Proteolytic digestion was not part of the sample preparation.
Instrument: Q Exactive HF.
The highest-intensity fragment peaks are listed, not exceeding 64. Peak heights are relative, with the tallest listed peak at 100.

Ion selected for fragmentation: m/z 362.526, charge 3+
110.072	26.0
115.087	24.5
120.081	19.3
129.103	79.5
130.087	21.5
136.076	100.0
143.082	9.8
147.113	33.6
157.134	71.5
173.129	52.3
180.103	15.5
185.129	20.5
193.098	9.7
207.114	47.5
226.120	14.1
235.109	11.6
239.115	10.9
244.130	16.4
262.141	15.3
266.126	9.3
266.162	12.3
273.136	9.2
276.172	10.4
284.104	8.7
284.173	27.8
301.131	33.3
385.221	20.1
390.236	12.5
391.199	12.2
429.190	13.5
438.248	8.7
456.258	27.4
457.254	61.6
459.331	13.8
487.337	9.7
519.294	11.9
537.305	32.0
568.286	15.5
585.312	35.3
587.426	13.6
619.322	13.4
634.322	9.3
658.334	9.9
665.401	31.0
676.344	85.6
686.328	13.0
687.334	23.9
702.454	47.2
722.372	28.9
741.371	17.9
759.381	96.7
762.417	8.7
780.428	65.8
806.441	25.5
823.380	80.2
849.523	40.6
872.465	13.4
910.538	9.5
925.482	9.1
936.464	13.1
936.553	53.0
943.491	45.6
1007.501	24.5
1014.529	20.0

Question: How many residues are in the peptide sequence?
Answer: Residues: 9.

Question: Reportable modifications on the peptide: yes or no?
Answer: No, there is none to report.

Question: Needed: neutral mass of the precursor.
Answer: The m/z less the proton mass (1.00728), all multiplied by 3, is 1084.556 Da.

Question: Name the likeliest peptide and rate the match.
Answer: AAYDKFKDK, 99%

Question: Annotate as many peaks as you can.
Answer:
136.076  imm. Y
129.103  y1-H2O
780.428  y6
943.491  y7
147.113  y1
537.305  y4
665.401  y5
115.087  a2
130.087  y1-NH3
1014.529  y8
120.081  imm. F
244.130  y2-H2O
262.141  y2
390.236  y3
391.199  int. DKF
519.294  y4-H2O
143.082  b2
925.482  y7-H2O
762.417  y6-H2O